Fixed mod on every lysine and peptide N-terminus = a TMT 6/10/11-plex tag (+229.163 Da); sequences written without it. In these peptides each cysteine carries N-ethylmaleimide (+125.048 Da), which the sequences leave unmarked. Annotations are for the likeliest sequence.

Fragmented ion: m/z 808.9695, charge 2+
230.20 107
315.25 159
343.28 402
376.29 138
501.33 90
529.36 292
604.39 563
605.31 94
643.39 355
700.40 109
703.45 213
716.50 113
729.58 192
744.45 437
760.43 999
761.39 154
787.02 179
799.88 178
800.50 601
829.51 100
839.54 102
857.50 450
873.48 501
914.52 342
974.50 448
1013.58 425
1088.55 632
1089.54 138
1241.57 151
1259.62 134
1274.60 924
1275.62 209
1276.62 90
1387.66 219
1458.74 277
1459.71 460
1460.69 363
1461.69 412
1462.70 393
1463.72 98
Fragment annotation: 315.25: a1, 343.28: b1, 376.29: y1, 501.33: a2, 529.36: b2, 604.39: y2, 605.31: y2 iso1, 643.39: b3, 703.45: y3, 744.45: b4, 760.43: y4, 761.39: y4 iso1, 799.88: parent-H2O 2+, 829.51: a5, 839.54: b5-H2O, 857.50: b5, 873.48: y5, 914.52: b6, 974.50: y6, 1013.58: b7, 1088.55: y7, 1089.54: y7 iso1, 1241.57: b8, 1274.60: y8, 1275.62: y8 iso1
Suggested sequence: LWNTLGVCK
Conf.: very strong, 99%
Modifications: only the fixed ones; Molecular formula: C69[13C]8H123N15[15N]2O18S; Calculated monoisotopic mass: 1615.9162 Da; Cleavages seen: 8 of 8; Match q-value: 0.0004; Organism: Mus musculus

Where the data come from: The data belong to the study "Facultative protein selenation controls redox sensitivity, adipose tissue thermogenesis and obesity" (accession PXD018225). Sample organism: Mus musculus. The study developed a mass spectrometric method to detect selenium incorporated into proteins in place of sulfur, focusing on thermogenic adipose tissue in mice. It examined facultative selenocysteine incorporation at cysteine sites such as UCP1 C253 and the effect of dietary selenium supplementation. Cleaved with trypsin. Instrument: LTQ Orbitrap Velos, CID. Fragment m/z values are accurate only to about 0.5.